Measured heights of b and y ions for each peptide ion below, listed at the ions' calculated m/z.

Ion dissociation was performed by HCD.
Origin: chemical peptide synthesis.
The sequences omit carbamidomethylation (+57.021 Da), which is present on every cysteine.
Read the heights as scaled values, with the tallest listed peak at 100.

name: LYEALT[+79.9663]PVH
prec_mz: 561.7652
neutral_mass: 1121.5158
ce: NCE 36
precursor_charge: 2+
mz: [156.077, 255.145, 277.155, 323.652, 352.198, 406.197, 533.212, 646.296, 717.333, 846.376, 1009.439]
y: [100, 11, 39, 1, 90, 8, 3, 5, 13, 5, 3]
ann: ["y1", "y2", "b2", "y5++", "y3", "b3", "y4", "y5", "y6", "y7", "y8"]

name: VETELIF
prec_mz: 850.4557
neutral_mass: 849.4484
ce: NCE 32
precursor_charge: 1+
mz: [229.118, 330.166, 459.209, 572.293, 685.377]
y: [84, 68, 100, 73, 19]
ann: ["b2", "b3", "b4", "b5", "b6"]

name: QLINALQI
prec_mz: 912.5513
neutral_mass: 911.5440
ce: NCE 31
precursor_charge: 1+
mz: [132.102, 242.150, 260.160, 355.234, 373.245, 469.277, 540.314, 558.325, 653.398, 671.409, 781.457]
y: [6, 33, 26, 22, 10, 14, 100, 14, 77, 12, 49]
ann: ["y1", "b2", "y2", "b3", "y3", "b4", "b5", "y5", "b6", "y6", "b7"]

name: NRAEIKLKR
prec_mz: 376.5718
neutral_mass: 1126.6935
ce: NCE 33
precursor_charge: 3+
mz: [175.119, 208.653, 236.119, 271.151, 272.700, 303.214, 329.242, 342.188, 413.251, 416.298, 429.282, 471.231, 477.298, 544.393, 584.315, 657.477, 712.410, 825.494]
y: [48, 6, 2, 9, 11, 27, 9, 9, 4, 80, 1, 100, 2, 33, 22, 2, 10, 2]
ann: ["y1", "y3++", "b4++", "b2", "y4++", "y2", "y5++", "b3", "b7++", "y3", "y7++", "b4", "b8++", "y4", "b5", "y5", "b6", "b7"]

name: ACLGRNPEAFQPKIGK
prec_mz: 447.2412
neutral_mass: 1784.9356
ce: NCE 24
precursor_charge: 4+
mz: [147.113, 204.134, 232.075, 271.687, 317.218, 335.716, 336.666, 345.159, 372.213, 409.250, 444.769, 445.313, 449.714, 481.269, 485.232, 509.290, 518.963, 542.366, 557.816, 572.307, 670.425, 672.325, 721.399, 817.493, 888.530, 898.420]
y: [3, 3, 32, 5, 4, 1, 1, 2, 15, 5, 10, 1, 5, 46, 2, 2, 100, 41, 6, 20, 4, 7, 4, 4, 5, 1]
ann: ["y1", "y2", "b2", "y5++", "y3", "y6++", "b6++", "b3", "y10+++", "y7++", "y8++", "y4", "b8++", "y13+++", "b9++", "y9++", "y14+++", "y5", "y10++", "y15+++", "y6", "b6", "y13++", "y7", "y8", "b8"]

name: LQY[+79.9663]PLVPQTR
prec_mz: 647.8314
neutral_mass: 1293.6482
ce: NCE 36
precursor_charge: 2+
mz: [175.119, 242.150, 276.167, 404.225, 405.745, 485.180, 501.278, 600.346, 695.316, 713.430, 810.483, 1053.513]
y: [6, 39, 2, 1, 2, 25, 84, 13, 1, 7, 100, 30]
ann: ["y1", "b2", "y2", "y3", "y7++", "b3", "y4", "y5", "b5", "y6", "y7", "y8"]

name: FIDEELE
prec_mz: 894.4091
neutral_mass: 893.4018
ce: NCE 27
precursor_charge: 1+
mz: [148.060, 261.160, 376.187, 390.187, 505.229, 634.272, 747.356]
y: [10, 33, 49, 10, 46, 100, 27]
ann: ["y1", "b2", "b3", "y3", "b4", "b5", "b6"]

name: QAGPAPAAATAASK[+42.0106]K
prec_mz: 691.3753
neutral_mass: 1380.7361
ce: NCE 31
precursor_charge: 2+
mz: [147.113, 200.103, 257.124, 317.218, 354.177, 404.250, 425.214, 475.287, 479.272, 546.325, 563.317, 591.828, 647.372, 718.409, 789.446, 860.484, 957.536, 1028.573, 1125.626, 1182.648, 1253.685]
y: [3, 12, 6, 5, 1, 8, 6, 7, 42, 7, 4, 7, 12, 15, 19, 10, 100, 7, 15, 20, 2]
ann: ["y1", "b2", "b3", "y2", "b4", "y3", "b5", "y4", "y10++", "y5", "y12++", "y13++", "y6", "y7", "y8", "y9", "y10", "y11", "y12", "y13", "y14"]

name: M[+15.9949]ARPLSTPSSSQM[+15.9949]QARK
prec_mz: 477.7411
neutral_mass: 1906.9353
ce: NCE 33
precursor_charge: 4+
mz: [147.113, 188.094, 219.080, 236.620, 293.163, 303.214, 325.176, 336.679, 346.838, 374.251, 375.181, 379.189, 387.202, 389.205, 412.872, 432.721, 435.729, 472.234, 476.237, 479.245, 502.310, 519.753, 563.962, 568.280, 585.318, 587.641, 618.804, 649.345, 662.320, 672.350, 773.397, 777.404, 864.436, 951.468, 957.482, 1038.500, 1135.552]
y: [5, 3, 2, 3, 5, 5, 4, 6, 1, 11, 14, 37, 1, 3, 1, 8, 3, 6, 22, 4, 18, 50, 3, 100, 33, 2, 4, 15, 2, 35, 19, 4, 8, 10, 2, 11, 1]
ann: ["y1", "b3++", "b2", "b4++", "b5++", "y2", "y5++", "b6++", "y9+++", "y3", "b3", "y10+++", "b7++", "y6++", "y11+++", "y7++", "b8++", "b4", "y8++", "b9++", "y4", "y9++", "y15+++", "y10++", "b5", "y16+++", "y11++", "y5", "y12++", "b6", "b7", "y6", "y7", "y8", "b9", "y9", "y10"]

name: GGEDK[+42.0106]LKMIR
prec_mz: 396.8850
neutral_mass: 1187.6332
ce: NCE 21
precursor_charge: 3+
mz: [115.050, 175.119, 244.093, 274.173, 288.203, 330.715, 415.768, 419.243, 473.281, 537.802, 547.338, 566.313, 660.423]
y: [18, 2, 3, 3, 2, 4, 15, 10, 100, 87, 3, 17, 3]
ann: ["b2", "y1", "b3", "y4++", "y2", "y5++", "y6++", "y3", "y7++", "y8++", "y4", "y9++", "y5"]